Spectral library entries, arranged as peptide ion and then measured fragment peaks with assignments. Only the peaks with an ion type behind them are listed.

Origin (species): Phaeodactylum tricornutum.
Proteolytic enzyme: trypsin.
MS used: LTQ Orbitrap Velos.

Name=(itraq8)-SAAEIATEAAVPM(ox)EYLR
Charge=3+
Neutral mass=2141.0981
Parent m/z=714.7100
824.396 (100) y6
412.701 (29) y6²⁺
994.501 (23) y8
923.463 (22) y7
663.357 (19) b4
847.478 (18) b6
1065.535 (15) y9
760.397 (14) y6-CH4SO
776.443 (14) b5
1219.639 (10) b10
930.511 (8) b7-H2O
1318.707 (6) b11
1194.579 (6) y10
1295.632 (6) y11
1148.605 (5) b9
302.134 (5) internal ATE
462.234 (5) y7²⁺
708.706 (5) prec-H2O³⁺
948.535 (4) b7
102.055 (4) imm E
1077.567 (3) b8
859.462 (3) y7-CH4SO
231.097 (3) internal TE
534.320 (2) b3
373.172 (2) internal ATEA
284.124 (2) internal ATE-H2O
268.163 (2) internal AVP
1366.680 (2) y12
1001.543 (2) y9-CH4SO
213.087 (2) internal TE-H2O
175.117 (2) y1
272.121 (1) internal AAE
Confidence in the match: very high

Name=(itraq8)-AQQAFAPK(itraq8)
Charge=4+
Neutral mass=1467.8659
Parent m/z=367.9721
274.688 (100) y2²⁺
451.315 (76) y1
548.367 (47) y2
376.247 (42) b1
504.305 (20) b2
101.071 (16) imm Q
703.401 (15) b4
305.209 (14) intact tag
632.363 (12) b3
219.113 (12) internal AF
191.118 (11) internal AF-CO
686.373 (7) b4-NH3
310.206 (5) y3²⁺
200.103 (5) internal QA
619.404 (5) y3
347.170 (3) internal QAF
172.108 (3) internal QA-CO
Confidence in the match: very high